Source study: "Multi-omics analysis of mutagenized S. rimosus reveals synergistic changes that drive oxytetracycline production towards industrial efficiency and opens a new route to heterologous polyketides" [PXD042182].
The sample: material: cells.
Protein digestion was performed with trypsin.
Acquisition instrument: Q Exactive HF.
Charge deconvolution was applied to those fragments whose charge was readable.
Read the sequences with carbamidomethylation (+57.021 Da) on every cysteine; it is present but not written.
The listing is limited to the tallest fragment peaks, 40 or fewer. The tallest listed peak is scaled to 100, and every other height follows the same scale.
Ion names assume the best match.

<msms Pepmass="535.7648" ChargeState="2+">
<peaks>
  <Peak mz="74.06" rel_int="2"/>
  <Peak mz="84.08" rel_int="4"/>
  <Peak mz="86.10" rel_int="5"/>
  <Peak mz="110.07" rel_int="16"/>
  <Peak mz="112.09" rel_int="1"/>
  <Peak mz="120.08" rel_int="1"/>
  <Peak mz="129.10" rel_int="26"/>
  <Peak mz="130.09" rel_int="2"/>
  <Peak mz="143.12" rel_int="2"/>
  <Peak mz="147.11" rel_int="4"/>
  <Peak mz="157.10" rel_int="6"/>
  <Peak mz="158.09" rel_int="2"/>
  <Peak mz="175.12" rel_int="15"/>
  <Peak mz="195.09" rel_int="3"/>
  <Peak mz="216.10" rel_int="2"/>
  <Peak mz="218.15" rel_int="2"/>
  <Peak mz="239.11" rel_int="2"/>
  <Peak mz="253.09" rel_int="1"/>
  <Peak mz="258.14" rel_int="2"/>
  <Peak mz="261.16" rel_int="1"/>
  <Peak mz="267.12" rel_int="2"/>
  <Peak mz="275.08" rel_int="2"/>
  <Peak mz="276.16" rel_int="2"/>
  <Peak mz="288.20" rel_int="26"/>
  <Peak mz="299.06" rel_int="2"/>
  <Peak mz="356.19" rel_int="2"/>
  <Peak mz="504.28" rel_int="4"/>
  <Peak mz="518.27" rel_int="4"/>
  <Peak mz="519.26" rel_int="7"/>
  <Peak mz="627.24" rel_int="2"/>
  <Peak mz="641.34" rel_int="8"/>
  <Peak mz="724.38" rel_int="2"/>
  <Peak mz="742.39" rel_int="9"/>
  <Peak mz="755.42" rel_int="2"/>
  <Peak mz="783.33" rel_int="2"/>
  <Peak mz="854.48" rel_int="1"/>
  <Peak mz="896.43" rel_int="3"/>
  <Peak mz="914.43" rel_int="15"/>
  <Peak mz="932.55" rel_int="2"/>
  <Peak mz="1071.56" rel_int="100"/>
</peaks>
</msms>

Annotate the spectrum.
[(175.12, "y1"), (288.20, "y2"), (504.28, "y4"), (641.34, "y5"), (742.39, "y6"), (914.43, "y8"), (157.10, "b2"), (783.33, "b8"), (158.09, "y1-NH3"), (724.38, "y6-H2O"), (896.43, "y8-H2O"), (129.10, "a2"), (239.11, "int TH"), (74.06, "immonium T"), (86.10, "immonium L/I"), (110.07, "immonium H"), (112.09, "immonium R-NH3")]

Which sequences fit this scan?
  GVGDTHTDLR (confidence 0.99)